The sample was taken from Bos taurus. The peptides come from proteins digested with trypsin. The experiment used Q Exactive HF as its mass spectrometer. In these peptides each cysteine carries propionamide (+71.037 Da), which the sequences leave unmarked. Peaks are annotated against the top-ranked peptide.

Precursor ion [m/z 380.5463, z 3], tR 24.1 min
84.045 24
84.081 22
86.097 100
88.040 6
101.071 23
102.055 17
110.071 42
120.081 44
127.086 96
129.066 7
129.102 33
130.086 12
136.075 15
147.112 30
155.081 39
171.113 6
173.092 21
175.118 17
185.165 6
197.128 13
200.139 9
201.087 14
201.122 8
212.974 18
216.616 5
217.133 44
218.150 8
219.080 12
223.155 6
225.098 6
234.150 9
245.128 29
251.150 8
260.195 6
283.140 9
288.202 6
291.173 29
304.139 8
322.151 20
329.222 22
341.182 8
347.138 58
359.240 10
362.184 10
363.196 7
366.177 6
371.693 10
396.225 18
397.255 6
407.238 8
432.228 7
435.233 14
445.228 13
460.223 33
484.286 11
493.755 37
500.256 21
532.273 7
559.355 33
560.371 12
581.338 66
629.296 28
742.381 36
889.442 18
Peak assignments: 147.11 is y1, 260.20 is y2, 397.26 is y3, 484.29 is y4, 581.34 is y5, 291.17 is y5++, 219.08 is b2, 347.14 is b3, 460.22 is b4, 129.10 is y1-H2O, 130.09 is y1-NH3, 155.08 is b2-CH4SO, 283.14 is b3-CH4SO, 396.23 is b4-CH4SO, 432.23 is a4, 304.14 is internal-PSH-H2O, 322.15 is internal-PSH, 435.23 is internal-PSHI, 84.05 is Q-NH3 immonium, 84.08 is K-NH3 immonium, 86.10 is L/I immonium, 101.07 is Q immonium, 110.07 is H immonium
Proposed sequence: M(ox)AQLVPSHIK (99%)
Chemical formula: C50H86N14O14S; Monoisotopic mass: 1138.6169 Da; Protein match: Epoxide hydrolase 1 (EPHX1, A0A3Q1M9R4); Taxon: Bos taurus; Specificity: one end was not made by the enzyme; Order not fixed by the main ion series: M1-A2